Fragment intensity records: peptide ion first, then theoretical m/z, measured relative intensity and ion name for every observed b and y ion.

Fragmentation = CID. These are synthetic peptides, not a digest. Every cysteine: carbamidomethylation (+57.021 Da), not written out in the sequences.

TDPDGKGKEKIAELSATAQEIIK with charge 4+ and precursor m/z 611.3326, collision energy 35
187.144 1 <y3^2+>
217.082 14 <b2>
260.197 3 <y2>
267.136 1 <b8^3+>
307.643 1 <b6^2+>
310.151 1 <b9^3+>
314.135 1 <b3>
315.695 1 <y5^2+>
336.153 1 <b7^2+>
351.213 2 <y6^2+>
352.849 1 <b10^3+>
373.281 3 <y3>
390.544 1 <b11^3+>
400.201 1 <b8^2+>
401.737 13 <y7^2+>
414.223 1 <b12^3+>
429.162 3 <b4>
437.256 7 <y8^2+>
457.237 1 <b13^3+>
480.772 4 <y9^2+>
486.183 3 <b5>
494.931 3 <b14^3+>
502.324 6 <y4>
505.631 2 <y14^3+>
523.942 11 <b15^3+>
528.770 5 <b10^2+>
537.314 5 <y10^2+>
547.621 20 <b16^3+>
548.645 17 <y15^3+>
581.304 27 <b17^3+>
585.312 49 <b11^2+>
591.344 11 <y16^3+>
601.835 5 <y11^2+>
604.983 2 <b18^3+>
610.351 1 <y17^3+>
614.278 1 <b6>
630.382 24 <y5>
637.354 3 <y12^2+>
647.669 4 <b19^3+>
653.049 3 <y18^3+>
671.299 4 <b7>
672.056 7 <y19^3+>
685.352 9 <b13^2+>
690.683 9 <b20^3+>
693.896 8 <y13^2+>
701.419 28 <y6>
710.399 3 <y20^3+>
728.378 22 <b21^3+>
741.894 10 <b14^2+>
742.750 100 <y21^3+>
781.092 3 <y22^3+>
785.410 24 <b15^2+>
799.394 10 <b8>
802.467 27 <y7>
820.928 29 <b16^2+>
871.452 7 <b17^2+>
873.504 6 <y8>
886.512 1 <y16^2+>
906.971 2 <b18^2+>
928.437 1 <b9>
960.536 3 <y9>
1007.581 1 <y19^2+>
1035.521 4 <b20^2+>
1056.532 1 <b10>
1073.620 1 <y10>
1092.063 4 <b21^2+>
1148.605 1 <b22^2+>
1202.663 1 <y11>

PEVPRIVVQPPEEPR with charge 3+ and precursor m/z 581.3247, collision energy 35
175.119 2 <y1>
227.103 19 <b2>
265.632 1 <y4^2+>
272.172 27 <y2>
290.166 1 <b5^2+>
314.158 8 <y5^2+>
326.171 16 <b3>
346.708 2 <b6^2+>
362.685 70 <y6^2+>
396.242 9 <b7^2+>
401.214 3 <y3>
423.224 1 <b4>
426.714 2 <y7^2+>
445.777 16 <b8^2+>
476.248 2 <y8^2+>
509.806 100 <b9^2+>
530.257 4 <y4>
558.332 15 <b10^2+>
606.859 1 <b11^2+>
627.310 25 <y5>
660.375 1 <y11^2+>
671.380 2 <b12^2+>
692.409 3 <b6>
708.902 74 <y12^2+>
724.362 97 <y6>
735.901 23 <b13^2+>
758.436 57 <y13^2+>
784.428 1 <b14^2+>
791.477 11 <b7>
822.957 16 <y14^2+>
852.421 5 <y7>
890.546 18 <b8>
951.489 2 <y8>
1018.604 41 <b9>
1050.558 1 <y9>
1115.657 1 <b10>
1163.642 1 <y10>

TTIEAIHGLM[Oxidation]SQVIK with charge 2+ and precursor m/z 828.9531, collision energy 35
260.197 6 <y2>
316.187 2 <b3>
359.265 4 <y3>
412.219 3 <b8^2+>
445.229 12 <b4>
446.252 3 <y8^2+>
487.324 8 <y4>
514.781 5 <y9^2+>
516.266 12 <b5>
542.279 9 <b10^2+>
571.324 6 <y10^2+>
574.356 12 <y5>
606.842 17 <y11^2+>
629.350 15 <b6>
649.824 21 <b12^2+>
671.363 14 <y12^2+>
699.358 29 <b13^2+>
721.391 33 <y6>
727.905 28 <y13^2+>
755.900 7 <b14^2+>
766.409 64 <b7>
778.429 6 <y14^2+>
834.475 5 <y7>
891.497 97 <y8>
936.515 15 <b9>
1028.556 100 <y9>
1083.550 16 <b10>
1141.640 28 <y10>
1170.582 5 <b11>
1212.677 9 <y11>
1298.641 12 <b12>
1341.719 8 <y12>
1397.709 24 <b13>
1454.804 2 <y13>
1510.793 16 <b14>